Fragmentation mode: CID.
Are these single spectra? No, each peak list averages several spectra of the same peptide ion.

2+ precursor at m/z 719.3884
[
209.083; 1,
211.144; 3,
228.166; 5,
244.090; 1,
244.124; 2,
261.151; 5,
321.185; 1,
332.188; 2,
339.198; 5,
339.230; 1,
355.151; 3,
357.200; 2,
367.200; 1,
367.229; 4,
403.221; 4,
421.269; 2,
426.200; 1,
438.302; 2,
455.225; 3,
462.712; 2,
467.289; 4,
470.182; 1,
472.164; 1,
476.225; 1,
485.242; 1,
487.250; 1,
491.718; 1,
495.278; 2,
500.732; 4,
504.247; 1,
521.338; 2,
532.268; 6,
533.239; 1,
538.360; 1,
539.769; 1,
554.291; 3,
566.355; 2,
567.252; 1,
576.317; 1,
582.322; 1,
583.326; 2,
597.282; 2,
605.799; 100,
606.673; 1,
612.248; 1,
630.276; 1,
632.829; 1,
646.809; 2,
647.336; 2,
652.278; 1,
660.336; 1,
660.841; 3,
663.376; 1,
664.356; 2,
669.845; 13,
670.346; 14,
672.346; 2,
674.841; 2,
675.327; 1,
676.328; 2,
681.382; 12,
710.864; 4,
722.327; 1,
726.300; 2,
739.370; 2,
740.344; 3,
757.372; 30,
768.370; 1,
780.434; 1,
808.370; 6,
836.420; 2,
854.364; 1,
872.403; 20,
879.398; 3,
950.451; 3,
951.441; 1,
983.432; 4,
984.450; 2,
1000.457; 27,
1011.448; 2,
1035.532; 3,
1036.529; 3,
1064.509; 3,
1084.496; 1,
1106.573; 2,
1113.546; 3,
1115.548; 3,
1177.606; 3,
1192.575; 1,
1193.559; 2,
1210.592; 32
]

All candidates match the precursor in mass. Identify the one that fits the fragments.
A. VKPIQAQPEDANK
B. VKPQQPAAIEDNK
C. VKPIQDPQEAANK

Answer: C

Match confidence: 99%
Labelled peaks: 261.151 (y2), 332.188 (y3), 403.221 (y4), 532.268 (y5), 757.372 (y7), 872.403 (y8), 1000.457 (y9), 500.732 (y9²⁺), 1113.546 (y10), 1210.592 (y11), 605.799 (y11²⁺), 669.845 (y12²⁺), 228.166 (b2), 438.302 (b4), 566.355 (b5), 681.382 (b6), 1035.532 (b9), 1106.573 (b10), 1177.606 (b11), 244.124 (y2-NH3), 739.370 (y7-H2O), 740.344 (y7-NH3), 983.432 (y9-NH3), 1192.575 (y11-H2O), 1193.559 (y11-NH3), 597.282 (y11-NH3²⁺), 660.841 (y12-H2O²⁺), 211.144 (b2-NH3), 421.269 (b4-NH3), 663.376 (b6-H2O), 664.356 (b6-NH3), 538.360 (a5), 710.864 (precursor-NH3²⁺), 244.090 (int QD), 339.198 (int PIQ), 339.230 (int KPI), 355.151 (int PQE), 467.289 (int KPIQ), 470.182 (int DPQE), 670.346 (y12²⁺ M+1), 984.450 (y9-NH3 M+1), 1036.529 (b9 M+1)